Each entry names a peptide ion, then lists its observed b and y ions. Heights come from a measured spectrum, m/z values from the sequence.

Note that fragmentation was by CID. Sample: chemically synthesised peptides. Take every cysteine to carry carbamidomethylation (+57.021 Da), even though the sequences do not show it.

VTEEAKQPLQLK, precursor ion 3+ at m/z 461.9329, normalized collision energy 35
m=147.113 h=1 = y1; m=201.123 h=18 = b2; m=260.197 h=2 = y2; m=299.700 h=12 = y5^2+;
m=329.674 h=3 = b6^2+; m=330.166 h=3 = b3; m=363.729 h=2 = y6^2+; m=388.255 h=2 = y3;
m=393.703 h=11 = b7^2+; m=427.777 h=4 = y7^2+; m=442.230 h=2 = b8^2+; m=498.772 h=1 = b9^2+;
m=501.340 h=2 = y4; m=527.816 h=13 = y9^2+; m=530.246 h=3 = b5; m=592.338 h=100 = y10^2+;
m=598.392 h=34 = y5; m=619.343 h=1 = b11^2+; m=642.862 h=79 = y11^2+; m=658.341 h=14 = b6;
m=726.451 h=4 = y6; m=786.399 h=3 = b7; m=854.546 h=1 = y7; m=925.583 h=1 = y8;
m=1124.595 h=1 = b10

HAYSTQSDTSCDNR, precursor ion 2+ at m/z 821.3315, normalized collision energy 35
m=289.162 h=4 = y2; m=459.199 h=6 = b4; m=560.246 h=7 = b5; m=651.252 h=19 = y5;
m=688.305 h=6 = b6; m=717.284 h=15 = y12^2+; m=734.276 h=15 = b13^2+; m=752.299 h=15 = y6;
m=752.802 h=10 = y13^2+; m=775.337 h=20 = b7; m=867.326 h=19 = y7; m=890.364 h=21 = b8;
m=954.358 h=13 = y8; m=991.412 h=14 = b9; m=1078.444 h=3 = b10; m=1082.417 h=20 = y9;
m=1183.464 h=22 = y10; m=1238.474 h=10 = b11; m=1270.496 h=18 = y11; m=1353.501 h=32 = b12;
m=1433.560 h=100 = y12; m=1467.544 h=4 = b13

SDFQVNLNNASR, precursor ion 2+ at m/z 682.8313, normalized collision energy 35
m=203.066 h=1 = b2; m=262.151 h=10 = y2; m=333.188 h=9 = y3; m=350.135 h=5 = b3;
m=394.704 h=1 = y7^2+; m=444.238 h=1 = y8^2+; m=447.231 h=15 = y4; m=478.193 h=14 = b4;
m=508.268 h=5 = y9^2+; m=561.274 h=52 = y5; m=577.262 h=52 = b5; m=581.802 h=30 = y10^2+;
m=639.315 h=1 = y11^2+; m=674.358 h=69 = y6; m=691.305 h=2 = b6; m=788.401 h=100 = y7;
m=804.389 h=21 = b7; m=887.469 h=38 = y8; m=918.432 h=5 = b8; m=1015.528 h=10 = y9;
m=1032.474 h=5 = b9; m=1103.512 h=9 = b10; m=1162.596 h=1 = y10; m=1190.544 h=3 = b11;
m=1277.623 h=1 = y11

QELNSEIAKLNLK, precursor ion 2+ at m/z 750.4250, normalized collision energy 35
m=258.108 h=12 = b2; m=260.197 h=10 = y2; m=371.193 h=12 = b3; m=374.240 h=20 = y3;
m=400.274 h=3 = y7^2+; m=485.235 h=6 = b4; m=487.324 h=46 = y4; m=507.267 h=8 = b9^2+;
m=508.311 h=8 = y9^2+; m=563.809 h=5 = b10^2+; m=565.332 h=5 = y10^2+; m=572.267 h=14 = b5;
m=615.419 h=33 = y5; m=621.874 h=38 = y11^2+; m=677.372 h=26 = b12^2+; m=686.396 h=100 = y12^2+;
m=686.456 h=100 = y6; m=701.310 h=11 = b6; m=799.540 h=44 = y7; m=814.394 h=14 = b7;
m=885.431 h=8 = b8; m=928.583 h=43 = y8; m=1013.526 h=10 = b9; m=1015.615 h=27 = y9;
m=1126.610 h=17 = b10; m=1129.658 h=33 = y10; m=1240.653 h=14 = b11; m=1242.742 h=24 = y11;
m=1353.737 h=15 = b12; m=1371.784 h=2 = y12

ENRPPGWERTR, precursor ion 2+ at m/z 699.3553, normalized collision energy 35
m=244.093 h=18 = b2; m=276.167 h=18 = y2; m=326.164 h=6 = b6^2+; m=374.198 h=6 = y5^2+;
m=400.194 h=11 = b3; m=419.204 h=16 = b7^2+; m=432.268 h=5 = y3; m=451.236 h=41 = y7^2+;
m=497.247 h=12 = b4; m=561.310 h=15 = y4; m=577.812 h=42 = y9^2+; m=594.299 h=19 = b5;
m=612.299 h=38 = b10^2+; m=634.834 h=100 = y10^2+; m=651.321 h=75 = b6; m=747.390 h=16 = y5;
m=804.411 h=12 = y6; m=837.400 h=7 = b7; m=901.464 h=9 = y7; m=966.443 h=4 = b8;
m=998.517 h=10 = y8; m=1122.544 h=10 = b9; m=1154.618 h=51 = y9; m=1223.592 h=12 = b10;
m=1268.661 h=43 = y10